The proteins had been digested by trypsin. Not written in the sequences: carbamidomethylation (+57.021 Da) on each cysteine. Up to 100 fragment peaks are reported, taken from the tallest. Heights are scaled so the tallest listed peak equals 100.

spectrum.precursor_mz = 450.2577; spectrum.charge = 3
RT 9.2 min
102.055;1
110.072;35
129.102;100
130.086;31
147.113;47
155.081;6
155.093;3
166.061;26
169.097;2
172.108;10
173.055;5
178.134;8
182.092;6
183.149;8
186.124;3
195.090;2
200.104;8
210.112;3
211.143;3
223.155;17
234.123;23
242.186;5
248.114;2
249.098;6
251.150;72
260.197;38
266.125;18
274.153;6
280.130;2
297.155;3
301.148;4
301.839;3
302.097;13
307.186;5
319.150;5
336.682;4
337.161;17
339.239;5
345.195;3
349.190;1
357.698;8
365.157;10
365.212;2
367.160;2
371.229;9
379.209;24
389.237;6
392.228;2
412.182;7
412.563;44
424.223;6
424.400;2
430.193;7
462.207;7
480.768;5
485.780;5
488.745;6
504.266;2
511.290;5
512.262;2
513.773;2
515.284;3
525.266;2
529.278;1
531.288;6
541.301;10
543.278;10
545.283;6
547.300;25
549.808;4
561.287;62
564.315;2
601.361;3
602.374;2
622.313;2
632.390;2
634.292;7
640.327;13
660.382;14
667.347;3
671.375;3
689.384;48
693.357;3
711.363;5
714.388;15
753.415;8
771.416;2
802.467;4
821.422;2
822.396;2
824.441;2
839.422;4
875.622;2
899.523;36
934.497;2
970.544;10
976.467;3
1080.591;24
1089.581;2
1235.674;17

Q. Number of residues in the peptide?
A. Residue count: 12.

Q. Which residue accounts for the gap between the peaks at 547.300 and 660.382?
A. With a residue mass of 113.084, leucine or isoleucine (L/I) matches the gap of 113.082.

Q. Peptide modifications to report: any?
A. No, nothing to report.

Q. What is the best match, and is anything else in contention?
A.
  LHQAPIKGDEIK | 99%

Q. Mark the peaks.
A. 129.102 (y1-18) | 251.150 (b2) | 561.287 (y5) | 689.384 (y6) | 147.113 (y1) | 412.563 (y11(3+)) | 260.197 (y2) | 899.523 (y8) | 110.072 (imm. H) | 130.086 (y1-17) | 547.300 (b5) | 379.209 (b3) | 266.125 (int(HQ)) | 337.161 (int(HQA)) | 223.155 (a2) | 1235.674 (y11) | 660.382 (b6) | 640.327 (int(PIKGDE)) | 302.097 (int(GDE)) | 172.108 (int(QA-28)) | 543.278 (y5-18) | 541.301 (y10-17(2+)) | 371.229 (y3-18) | 200.104 (int(QA)) | 183.149 (int(PI-28)) | 430.193 (int(KGDE)) | 545.283 (b10(2+)) | 274.153 (b5(2+)) | 389.237 (y3) | 339.239 (int(PIK)) | 511.290 (int(PIKGD)) | 242.186 (y2-18) | 173.055 (int(GD)) | 480.768 (b9(2+)) | 485.780 (y9(2+)) | 549.808 (y10(2+)) | 336.682 (y6-17(2+)) | 802.467 (y7) | 671.375 (y6-18) | 211.143 (int(PI)) | 186.124 (int(KG)) | 345.195 (y6(2+)) | 297.155 (int(QAP)) | 169.097 (int(AP)) | 504.266 (y4) | 632.390 (a6) | 102.055 (imm. E)